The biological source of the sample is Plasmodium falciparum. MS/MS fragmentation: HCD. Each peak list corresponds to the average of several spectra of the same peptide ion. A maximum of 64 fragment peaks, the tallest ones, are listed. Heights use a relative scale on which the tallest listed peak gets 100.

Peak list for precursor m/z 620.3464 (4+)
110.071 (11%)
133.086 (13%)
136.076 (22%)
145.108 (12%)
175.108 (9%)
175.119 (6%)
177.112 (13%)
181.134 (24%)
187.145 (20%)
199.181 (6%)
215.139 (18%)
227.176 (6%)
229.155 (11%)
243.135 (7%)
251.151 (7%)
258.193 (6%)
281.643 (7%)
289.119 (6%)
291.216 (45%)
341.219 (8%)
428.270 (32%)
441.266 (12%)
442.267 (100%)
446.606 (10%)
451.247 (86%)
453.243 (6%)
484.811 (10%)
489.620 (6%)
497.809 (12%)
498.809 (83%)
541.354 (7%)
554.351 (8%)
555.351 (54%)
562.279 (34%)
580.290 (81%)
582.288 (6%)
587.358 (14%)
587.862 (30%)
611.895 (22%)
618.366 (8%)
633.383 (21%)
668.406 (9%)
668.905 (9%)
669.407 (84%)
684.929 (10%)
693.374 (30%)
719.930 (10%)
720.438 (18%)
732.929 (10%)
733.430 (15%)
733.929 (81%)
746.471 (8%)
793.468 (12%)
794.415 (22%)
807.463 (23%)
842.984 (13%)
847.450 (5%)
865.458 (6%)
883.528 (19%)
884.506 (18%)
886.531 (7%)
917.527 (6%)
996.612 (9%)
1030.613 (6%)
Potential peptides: {"[+144.1021]-TK[+144.1021]DLHIILDEFATLEC[+57.0215]K[+144.1021]": "almost certain"}
Modifications: an iTRAQ 4-plex tag on the N-terminus, an iTRAQ 4-plex tag on K2, carbamidomethylation on C16 and an iTRAQ 4-plex tag on K17
Molecular formula: C103[13C]9H184N25[15N]3O32S
Monoisotopic mass: 2477.3565 Da
Explained intensity: 72%
Peak labels: 291.216 y_1, 451.247 y_2, 580.290 y_3, 693.374 y_4, 794.415 y_5, 865.458 y_6, 633.383 b_3, 746.471 b_4, 883.528 b_5, 442.267 b_5 2+, 996.612 b_6, 498.809 b_6 2+, 555.351 b_7 2+, 611.895 b_8 2+, 669.407 b_9 2+, 446.606 b_9 3+, 733.929 b_10 2+, 489.620 b_10 3+, 807.463 b_11 2+, 842.984 b_12 2+, 562.279 y_3-H2O, 281.643 y_3-H2O 2+, 847.450 y_6-H2O, 884.506 b_13-H2O 2+, 187.145 internal TL-CO, 199.181 internal II-CO, 215.139 internal TL, 227.176 internal II, 243.135 internal LE, 251.151 internal LH, 110.071 Imm-H, 145.108 whole tag